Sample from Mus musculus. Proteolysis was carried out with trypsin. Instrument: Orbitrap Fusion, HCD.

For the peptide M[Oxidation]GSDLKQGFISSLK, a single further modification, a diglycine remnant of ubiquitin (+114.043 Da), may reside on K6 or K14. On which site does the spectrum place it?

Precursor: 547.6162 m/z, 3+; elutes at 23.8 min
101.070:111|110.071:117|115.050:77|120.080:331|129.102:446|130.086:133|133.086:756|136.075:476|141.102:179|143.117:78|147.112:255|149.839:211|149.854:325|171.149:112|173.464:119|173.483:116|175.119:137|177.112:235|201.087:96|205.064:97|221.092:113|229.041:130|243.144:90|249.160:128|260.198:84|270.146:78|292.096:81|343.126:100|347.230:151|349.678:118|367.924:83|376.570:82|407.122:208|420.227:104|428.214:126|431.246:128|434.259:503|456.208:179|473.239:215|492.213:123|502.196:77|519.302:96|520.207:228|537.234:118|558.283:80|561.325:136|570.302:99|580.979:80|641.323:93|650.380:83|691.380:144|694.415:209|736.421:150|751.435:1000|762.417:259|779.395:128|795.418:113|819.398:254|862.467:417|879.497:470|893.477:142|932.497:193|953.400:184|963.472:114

It is on K6, making the peptide M[Oxidation]GSDLK[GG]QGFISSLK. Placement on K6 fits y_4 at 434.259, y_7 at 751.435 and y_8 at 879.497; placement on K14 does not.

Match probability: 99%
Fragment annotation: 751.435 y_7, 434.259 y_4, 879.497 y_8, 129.102 y_1-18, 862.467 y_8-17, 120.080 immonium F, 147.112 y_1, 520.207 b_5, 694.415 y_6, 407.122 b_4, 456.208 b_5-64, 347.230 y_3, 561.325 y_9^2, 130.086 y_1-17, 431.246 y_8-18^2, 492.213 a_5, 101.070 immonium Q, 343.126 b_4-64, 205.064 b_2, 260.198 y_2, 292.096 b_3, 502.196 b_5-18